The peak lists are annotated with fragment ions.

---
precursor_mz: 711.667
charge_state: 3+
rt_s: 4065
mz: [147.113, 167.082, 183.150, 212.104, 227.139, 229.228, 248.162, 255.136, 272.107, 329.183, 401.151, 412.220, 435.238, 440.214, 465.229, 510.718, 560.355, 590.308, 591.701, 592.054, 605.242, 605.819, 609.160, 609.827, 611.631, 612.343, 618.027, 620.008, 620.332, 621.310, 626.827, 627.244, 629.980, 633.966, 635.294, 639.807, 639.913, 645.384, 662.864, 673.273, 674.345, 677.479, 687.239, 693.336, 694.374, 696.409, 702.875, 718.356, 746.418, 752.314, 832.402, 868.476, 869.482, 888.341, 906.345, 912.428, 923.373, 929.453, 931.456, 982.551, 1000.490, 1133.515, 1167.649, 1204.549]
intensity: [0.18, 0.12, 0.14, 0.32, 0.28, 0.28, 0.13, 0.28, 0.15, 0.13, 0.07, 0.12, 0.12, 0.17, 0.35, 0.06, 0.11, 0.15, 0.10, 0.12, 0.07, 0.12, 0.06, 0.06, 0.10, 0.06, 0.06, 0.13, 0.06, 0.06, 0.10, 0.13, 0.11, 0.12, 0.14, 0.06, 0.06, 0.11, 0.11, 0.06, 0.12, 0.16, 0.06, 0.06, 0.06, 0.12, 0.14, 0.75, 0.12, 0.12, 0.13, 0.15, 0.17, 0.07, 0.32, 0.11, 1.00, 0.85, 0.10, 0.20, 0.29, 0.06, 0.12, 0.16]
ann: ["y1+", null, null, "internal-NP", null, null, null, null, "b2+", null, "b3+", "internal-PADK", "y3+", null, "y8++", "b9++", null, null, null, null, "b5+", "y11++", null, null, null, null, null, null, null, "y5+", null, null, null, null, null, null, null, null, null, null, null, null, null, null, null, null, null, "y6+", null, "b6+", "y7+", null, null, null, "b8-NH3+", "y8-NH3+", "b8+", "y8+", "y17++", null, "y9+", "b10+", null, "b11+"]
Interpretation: C(pyrocam)KEGFFGNPLAPNPADKC(cam)K, probability 75%
Precursor neutral mass: 2131.979 Da

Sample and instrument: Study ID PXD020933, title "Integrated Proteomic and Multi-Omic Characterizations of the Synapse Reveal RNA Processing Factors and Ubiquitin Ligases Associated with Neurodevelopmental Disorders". The study covers Homo sapiens and Mus musculus. Proteins were proteolysed with trypsin. Tandem mass spectra were obtained on Q Exactive by means of HCD fragmentation.